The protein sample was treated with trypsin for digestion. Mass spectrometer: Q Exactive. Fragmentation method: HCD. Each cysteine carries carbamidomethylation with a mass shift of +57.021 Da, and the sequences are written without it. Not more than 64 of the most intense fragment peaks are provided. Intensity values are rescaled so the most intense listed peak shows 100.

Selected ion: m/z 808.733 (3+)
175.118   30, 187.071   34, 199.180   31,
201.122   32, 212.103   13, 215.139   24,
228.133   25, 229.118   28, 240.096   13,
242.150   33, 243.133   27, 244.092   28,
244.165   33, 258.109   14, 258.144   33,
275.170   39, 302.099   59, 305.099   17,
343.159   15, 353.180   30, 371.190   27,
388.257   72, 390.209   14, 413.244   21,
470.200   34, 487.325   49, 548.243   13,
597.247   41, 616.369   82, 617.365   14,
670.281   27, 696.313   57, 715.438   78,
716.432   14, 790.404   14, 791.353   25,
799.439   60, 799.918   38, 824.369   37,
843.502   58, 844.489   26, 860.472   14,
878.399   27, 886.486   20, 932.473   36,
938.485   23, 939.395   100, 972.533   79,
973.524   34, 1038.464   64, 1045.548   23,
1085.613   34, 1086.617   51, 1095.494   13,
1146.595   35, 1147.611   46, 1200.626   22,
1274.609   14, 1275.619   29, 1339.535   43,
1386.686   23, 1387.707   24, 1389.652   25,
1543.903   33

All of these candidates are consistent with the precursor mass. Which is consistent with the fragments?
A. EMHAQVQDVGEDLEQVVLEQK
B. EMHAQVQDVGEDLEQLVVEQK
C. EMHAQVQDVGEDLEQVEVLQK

It's C: EMHAQVQDVGEDLEQVEVLQK. Ion matches (b and y): 19 for A, 18 for B and 22 for C.

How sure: 0.90
Explained peaks: 939.395 [b8], 616.369 [y5], 972.533 [y8], 715.438 [y6], 388.257 [y3], 1038.464 [b9], 302.099 [internal-GED], 843.502 [y7], 696.313 [b6], 487.325 [y4], 1339.535 [b12], 597.247 [b5], 275.170 [y2], 824.369 [b7], 187.071 [internal-GE], 470.200 [b8 2+], 1085.613 [y9], 242.150 [internal-LQ], 244.165 [y4 2+], 258.144 [y2-NH3], 201.122 [internal-DL-CO], 353.180 [internal-LEQ-H2O], 244.092 [internal-QD], 229.118 [internal-DL], 243.133 [internal-LE], 371.190 [internal-LEQ], 670.281 [b12 2+], 791.353 [b14 2+], 228.133 [internal-QV], 215.139 [internal-LE-CO], 1386.686 [y12], 1200.626 [y10], 413.244 [y7-H2O 2+], 343.159 [internal-VQD], 258.109 [internal-EQ], 1095.494 [b10], 240.096 [internal-EQ-H2O], 548.243 [b10 2+]